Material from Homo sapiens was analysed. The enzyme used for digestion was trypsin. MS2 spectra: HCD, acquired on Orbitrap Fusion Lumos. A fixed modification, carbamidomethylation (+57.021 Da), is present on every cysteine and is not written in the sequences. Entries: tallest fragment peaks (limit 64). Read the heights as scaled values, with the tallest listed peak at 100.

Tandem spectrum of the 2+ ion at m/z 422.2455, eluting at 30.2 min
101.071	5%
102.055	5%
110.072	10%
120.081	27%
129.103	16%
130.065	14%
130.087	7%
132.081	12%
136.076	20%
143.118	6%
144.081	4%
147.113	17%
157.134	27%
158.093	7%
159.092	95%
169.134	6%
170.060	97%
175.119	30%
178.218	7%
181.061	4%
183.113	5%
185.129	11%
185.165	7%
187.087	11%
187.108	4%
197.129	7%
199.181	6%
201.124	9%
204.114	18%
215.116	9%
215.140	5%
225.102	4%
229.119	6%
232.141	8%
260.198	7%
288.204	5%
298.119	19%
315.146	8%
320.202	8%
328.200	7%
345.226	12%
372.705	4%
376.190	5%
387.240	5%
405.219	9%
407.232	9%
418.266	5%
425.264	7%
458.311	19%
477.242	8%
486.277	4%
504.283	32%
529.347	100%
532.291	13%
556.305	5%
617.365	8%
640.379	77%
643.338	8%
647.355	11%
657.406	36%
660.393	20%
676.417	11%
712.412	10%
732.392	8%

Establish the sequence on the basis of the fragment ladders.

Charge 2+ and m/z 422.2455 put the neutral mass of the precursor at 842.476 Da.

y ladder, starting at 19.018 for water plus a proton, read from the C-terminus:
y1 175.119: +156.101 = R
y2 232.141: +57.022 = G
y3 345.226: +113.085 = L/I
y4 458.311: +113.085 = L/I
y5 529.347: +71.036 = A
y6 657.406: +128.059 = Q
Last y -> MH+ (whole peptide): 186.08 = W

Assigned peptide WQALLGR, theoretical mass 842.476 Da. Note that the steps do not separate L from I.

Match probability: 0.99
What each peak is: {"y5": 529.347, "immonium W": 159.092, "y6-NH3": 640.379, "y6": 657.406, "y1": 175.119, "internal AL-CO": 157.134, "y4": 458.311, "b2-NH3": 298.119, "y3": 345.226, "internal AL": 185.129, "y2-NH3": 215.116, "b2": 315.146, "y2": 232.141, "y1-NH3": 158.093, "y3-NH3": 328.200, "immonium Q": 101.071}